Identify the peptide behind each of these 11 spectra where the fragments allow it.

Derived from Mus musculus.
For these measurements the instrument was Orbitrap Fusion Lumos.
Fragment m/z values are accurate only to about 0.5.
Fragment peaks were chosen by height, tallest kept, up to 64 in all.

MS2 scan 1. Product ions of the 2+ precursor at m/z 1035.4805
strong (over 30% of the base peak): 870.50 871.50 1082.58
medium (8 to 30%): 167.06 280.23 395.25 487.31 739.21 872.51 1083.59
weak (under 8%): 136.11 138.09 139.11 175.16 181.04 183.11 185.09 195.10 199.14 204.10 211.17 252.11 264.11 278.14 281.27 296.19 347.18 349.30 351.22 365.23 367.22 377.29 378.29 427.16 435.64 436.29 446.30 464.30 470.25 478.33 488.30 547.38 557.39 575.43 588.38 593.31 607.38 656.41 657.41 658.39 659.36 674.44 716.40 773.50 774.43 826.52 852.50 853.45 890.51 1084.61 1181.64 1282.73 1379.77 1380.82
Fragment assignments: 175.16 y1, 199.14 b2-H2O, 296.19 b3-H2O, 470.25 y5-NH3, 487.31 y5, 488.30 y5 iso1, 588.38 y6, 593.31 b6-H3PO4, 659.36 y7, 716.40 y8, 739.21 y16++, 852.50 y10-H2O, 853.45 y10-NH3, 870.50 y10, 871.50 y10 iso1, 890.51 b9-H3PO4, 1082.58 y12, 1083.59 y12 iso1, 1181.64 y13, 1282.73 y14, 1379.77 y15, 1380.82 y15 iso1
Peptide call: ESPLS(ph)PPTVPDPGGATPGSAR
Confidence: 95%
Chemical formula: C85H137N24O34P
Precursor error: -0.1 ppm
Observed mass: 2068.946 Da

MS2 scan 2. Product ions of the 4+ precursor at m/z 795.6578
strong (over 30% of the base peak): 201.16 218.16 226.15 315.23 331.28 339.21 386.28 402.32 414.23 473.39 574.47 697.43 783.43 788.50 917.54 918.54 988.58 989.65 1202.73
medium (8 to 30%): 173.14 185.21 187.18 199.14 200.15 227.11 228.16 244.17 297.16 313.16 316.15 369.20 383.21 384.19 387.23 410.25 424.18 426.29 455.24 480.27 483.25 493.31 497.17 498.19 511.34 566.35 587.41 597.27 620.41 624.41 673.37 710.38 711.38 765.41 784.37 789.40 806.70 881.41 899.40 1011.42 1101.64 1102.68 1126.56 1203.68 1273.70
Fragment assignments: 173.14 a2, 201.16 b2, 218.16 y2, 297.16 b3-H2O, 315.23 b3, 331.28 y3, 402.32 y4, 414.23 b4, 473.39 y5, 483.25 b5-H2O, 574.47 y6, 673.37 y7, 788.50 y8, 789.40 y8 iso1, 806.70 y16++, 917.54 y9, 918.54 y9 iso1, 988.58 y10, 1011.42 y19++, 1101.64 y11, 1102.68 y11 iso1, 1202.73 y12, 1203.68 y12 iso1, 1273.70 y13
Peptide call: LSNVSSSGSINLLES(ph)PQLATLAEDVTAALAK
Confidence: 55%
Runners-up: LSNVSSS(ph)GSINLLESPQLATLAEDVTAALAK, 15%; LSNVSSSGS(ph)INLLESPQLATLAEDVTAALAK, 10%; LSNVSS(ph)SGSINLLESPQLATLAEDVTAALAK, 10%
Localization is not certain.
Observed mass: 3178.602 Da

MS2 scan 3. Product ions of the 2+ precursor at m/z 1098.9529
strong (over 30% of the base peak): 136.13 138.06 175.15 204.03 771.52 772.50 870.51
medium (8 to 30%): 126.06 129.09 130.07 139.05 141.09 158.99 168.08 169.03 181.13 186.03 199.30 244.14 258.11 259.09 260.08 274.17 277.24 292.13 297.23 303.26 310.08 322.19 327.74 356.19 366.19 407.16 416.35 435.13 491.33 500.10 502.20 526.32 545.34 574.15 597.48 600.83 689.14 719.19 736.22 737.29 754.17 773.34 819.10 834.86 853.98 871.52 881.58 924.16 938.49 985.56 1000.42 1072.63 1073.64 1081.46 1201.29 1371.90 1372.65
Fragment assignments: 136.13 Y immonium, 141.09 b2-H2O, 158.99 b2, 175.15 y1, 303.26 y2, 322.19 b3, 416.35 y3, 545.34 y4, 771.52 y6, 772.50 y6 iso1, 870.51 y7, 871.52 y7 iso1, 938.49 y15++, 985.56 y8, 1072.63 y9, 1073.64 y9 iso1, 1372.65 y12-NH3
Peptide call: SAYQDY(ph)DSDSDVPEELKR
Confidence: 60%
Runners-up: SAYQDYDS(ph)DSDVPEELKR, 35%
Localization is not certain.
Observed mass: 2195.891 Da

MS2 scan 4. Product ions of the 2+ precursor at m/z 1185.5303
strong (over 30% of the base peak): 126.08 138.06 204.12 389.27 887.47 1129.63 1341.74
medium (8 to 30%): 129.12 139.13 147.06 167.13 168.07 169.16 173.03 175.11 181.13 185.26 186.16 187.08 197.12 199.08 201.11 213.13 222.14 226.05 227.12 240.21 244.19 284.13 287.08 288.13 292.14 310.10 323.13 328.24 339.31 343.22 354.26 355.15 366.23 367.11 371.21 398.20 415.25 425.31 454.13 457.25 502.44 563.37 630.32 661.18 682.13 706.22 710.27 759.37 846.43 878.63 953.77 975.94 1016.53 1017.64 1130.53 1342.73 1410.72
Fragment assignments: 175.11 y1, 213.13 b2-H2O, 288.13 y2, 371.21 y3-H2O or b4-H2O, 389.27 y3, 502.44 y4, 630.32 y5, 759.37 y6, 887.47 y7, 1016.53 y8, 1017.64 y8 iso1, 1129.63 y9, 1130.53 y9 iso1, 1341.74 y11, 1342.73 y11 iso1, 1410.72 y12-H3PO4
Peptide call: ETTGGAPTM(ox)S(ph)PDLEQEQLTIR
Confidence: 70%
Runners-up: ET(ph)TGGAPTM(ox)SPDLEQEQLTIR, 10%; ETT(ph)GGAPTM(ox)SPDLEQEQLTIR, 10%
Localization is not certain.
Observed mass: 2369.046 Da

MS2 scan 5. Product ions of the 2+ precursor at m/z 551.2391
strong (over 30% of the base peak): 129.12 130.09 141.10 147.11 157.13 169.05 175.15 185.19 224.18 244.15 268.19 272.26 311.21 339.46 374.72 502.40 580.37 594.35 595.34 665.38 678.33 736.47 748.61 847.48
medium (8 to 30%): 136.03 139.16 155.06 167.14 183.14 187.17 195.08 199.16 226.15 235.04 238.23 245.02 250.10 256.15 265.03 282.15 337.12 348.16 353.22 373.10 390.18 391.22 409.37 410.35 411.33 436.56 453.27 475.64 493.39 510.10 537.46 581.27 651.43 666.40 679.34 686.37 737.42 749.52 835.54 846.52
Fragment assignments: 157.13 y1-H2O, 167.14 b2-H3PO4, 175.15 y1, 265.03 b2, 268.19 b3-H3PO4, 348.16 b3-H2O, 390.18 y3, 502.40 prec-H3PO4++, 537.46 y4, 594.35 y5, 595.34 y5 iso1, 665.38 y6, 666.40 y6 iso1, 736.47 y7, 737.42 y7 iso1
Peptide call: S(ph)PTAAGFSQR
Confidence: 90%
Runners-up: SPT(ph)AAGFSQR, 5%
Localization is not certain.
Chemical formula: C43H69N14O18P
Precursor error: -1.4 ppm
Observed mass: 1100.464 Da

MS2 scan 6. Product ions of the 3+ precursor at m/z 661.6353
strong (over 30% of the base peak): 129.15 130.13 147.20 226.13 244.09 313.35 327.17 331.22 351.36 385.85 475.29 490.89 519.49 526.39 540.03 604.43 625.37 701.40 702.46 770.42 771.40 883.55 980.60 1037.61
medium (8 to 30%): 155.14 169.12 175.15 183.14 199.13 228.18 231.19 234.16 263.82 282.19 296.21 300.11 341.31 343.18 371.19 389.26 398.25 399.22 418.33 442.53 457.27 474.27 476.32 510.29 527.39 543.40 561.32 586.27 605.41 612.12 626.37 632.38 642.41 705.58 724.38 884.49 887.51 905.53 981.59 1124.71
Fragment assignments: 129.15 y1-H2O, 147.20 y1, 226.13 b2-H2O, 234.16 y2, 244.09 b2, 327.17 b3-H2O, 331.22 y3, 351.36 y7++, 385.85 y8-H3PO4++, 418.33 y4, 457.27 b4-NH3 or y5-H2O, 474.27 b4, 475.29 y5, 476.32 y5 iso1, 519.49 y11-H3PO4++, 540.03 y10++, 561.32 b5, 604.43 y6, 612.12 y12++, 632.38 a6, 701.40 y7, 702.46 y7 iso1, 770.42 y8-H3PO4, 771.40 y8-H3PO4 iso1, 905.53 b9
Peptide call: DKTESVTSGPLS(ph)PEGSPSK
Confidence: 98%
Chemical formula: C79H132N21O36P
Precursor error: -2.1 ppm
Observed mass: 1981.884 Da

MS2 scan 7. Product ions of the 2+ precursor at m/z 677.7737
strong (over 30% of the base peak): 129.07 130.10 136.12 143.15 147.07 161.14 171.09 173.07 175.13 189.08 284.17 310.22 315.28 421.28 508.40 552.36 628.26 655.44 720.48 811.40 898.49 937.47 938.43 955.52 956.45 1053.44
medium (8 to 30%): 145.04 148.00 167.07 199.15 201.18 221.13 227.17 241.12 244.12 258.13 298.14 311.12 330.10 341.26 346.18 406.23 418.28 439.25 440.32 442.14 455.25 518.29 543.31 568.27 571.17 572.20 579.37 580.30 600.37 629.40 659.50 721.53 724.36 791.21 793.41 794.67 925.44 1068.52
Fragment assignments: 129.07 y1-H2O, 136.12 Y immonium, 147.07 y1, 161.14 a2, 171.09 b2-H2O, 189.08 b2, 284.17 b3-H2O, 310.22 y2, 341.26 b4-H2O, 406.23 y7-H3PO4++, 418.28 a5, 439.25 y3, 455.25 y7++, 568.27 y4, 655.44 y5, 724.36 y6-H3PO4, 811.40 y7-H3PO4, 898.49 y8-H3PO4, 955.52 y9-H3PO4, 956.45 y9-H3PO4 iso1, 1053.44 y9, 1068.52 y10-H3PO4
Peptide call: TSIGSSS(ph)SEEYK
Confidence: 55%
Runners-up: TSIGSS(ph)SSEEYK, 35%; TSIGSSSS(ph)EEYK, 5%
Localization is not certain.
Observed mass: 1353.533 Da

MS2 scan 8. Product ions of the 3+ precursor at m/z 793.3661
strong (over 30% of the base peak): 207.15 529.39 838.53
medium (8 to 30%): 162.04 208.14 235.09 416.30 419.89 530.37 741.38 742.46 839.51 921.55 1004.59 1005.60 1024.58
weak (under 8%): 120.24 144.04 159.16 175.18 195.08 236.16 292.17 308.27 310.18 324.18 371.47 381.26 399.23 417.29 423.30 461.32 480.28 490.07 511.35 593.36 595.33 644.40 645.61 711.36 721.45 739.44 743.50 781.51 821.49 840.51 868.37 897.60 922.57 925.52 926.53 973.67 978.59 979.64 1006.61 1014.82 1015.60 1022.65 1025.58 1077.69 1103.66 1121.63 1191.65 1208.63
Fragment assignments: 120.24 F immonium, 159.16 W immonium, 175.18 y1, 207.15 a2, 235.09 b2, 292.17 b3, 399.23 y4-NH3, 416.30 y4, 417.29 y4 iso1, 419.89 y8++, 461.32 y9-H3PO4++, 511.35 y5-H2O, 529.39 y5, 530.37 y5 iso1, 644.40 y6, 741.38 y7, 742.46 y7 iso1, 821.49 y8-NH3, 838.53 y8, 839.51 y8 iso1, 921.55 y9-H3PO4 or y16++, 925.52 b17++, 1022.65 y10-H3PO4, 1121.63 y11-H3PO4
Peptide call: SFGSGTELGHWVTT(ph)PPDIPGSR
Confidence: 85%
Runners-up: SFGSGTELGHWVT(ph)TPPDIPGSR, 10%
Localization is not certain.
Chemical formula: C102H153N28O36P
Precursor error: +1.0 ppm
Observed mass: 2377.076 Da

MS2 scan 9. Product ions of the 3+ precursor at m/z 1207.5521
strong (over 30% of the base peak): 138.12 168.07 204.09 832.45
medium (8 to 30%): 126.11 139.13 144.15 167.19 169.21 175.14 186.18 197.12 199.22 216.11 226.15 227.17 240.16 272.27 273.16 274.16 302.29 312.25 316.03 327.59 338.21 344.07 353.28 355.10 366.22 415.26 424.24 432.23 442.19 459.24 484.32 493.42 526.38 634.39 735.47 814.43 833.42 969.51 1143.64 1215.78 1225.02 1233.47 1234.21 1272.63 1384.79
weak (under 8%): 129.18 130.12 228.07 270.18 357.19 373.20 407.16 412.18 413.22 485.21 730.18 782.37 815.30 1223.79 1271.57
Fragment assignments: none made
Peptide call: unknown
Observed mass: 3619.634 Da

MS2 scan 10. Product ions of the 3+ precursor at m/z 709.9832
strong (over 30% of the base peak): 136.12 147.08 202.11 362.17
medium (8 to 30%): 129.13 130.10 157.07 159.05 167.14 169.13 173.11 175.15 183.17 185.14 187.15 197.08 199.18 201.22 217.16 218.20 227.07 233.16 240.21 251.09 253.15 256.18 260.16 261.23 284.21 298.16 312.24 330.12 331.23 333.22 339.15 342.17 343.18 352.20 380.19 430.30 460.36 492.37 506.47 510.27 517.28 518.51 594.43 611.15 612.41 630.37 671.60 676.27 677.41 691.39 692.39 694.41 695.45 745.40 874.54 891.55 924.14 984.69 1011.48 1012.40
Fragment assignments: 129.13 y1-H2O, 130.10 y1-NH3, 136.12 Y immonium, 147.08 y1, 159.05 W immonium, 202.11 b2, 333.22 y2, 430.30 y3, 510.27 b10-H3PO4++, 517.28 y4, 612.41 y5-H2O, 630.37 y5, 692.39 b12++, 745.40 y6, 874.54 y7, 1011.48 y8, 1012.40 y8 iso1
Peptide call: SNYSGSQLS(ph)LHEDLSPWK
Confidence: 45%
Runners-up: SNYS(ph)GSQLSLHEDLSPWK, 30%; SNYSGS(ph)QLSLHEDLSPWK, 20%
Localization is not certain.
Observed mass: 2126.928 Da

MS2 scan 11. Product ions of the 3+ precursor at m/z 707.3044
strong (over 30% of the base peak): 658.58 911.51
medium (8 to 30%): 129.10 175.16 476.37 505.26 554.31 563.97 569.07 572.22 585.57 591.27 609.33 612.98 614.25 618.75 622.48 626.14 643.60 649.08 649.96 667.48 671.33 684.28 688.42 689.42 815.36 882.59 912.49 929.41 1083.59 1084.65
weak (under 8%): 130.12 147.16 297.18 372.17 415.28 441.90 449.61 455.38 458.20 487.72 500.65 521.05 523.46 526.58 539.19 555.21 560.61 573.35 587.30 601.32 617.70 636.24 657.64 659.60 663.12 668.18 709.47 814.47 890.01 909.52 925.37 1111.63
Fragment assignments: none made
Peptide call: unidentified
Observed mass: 2118.891 Da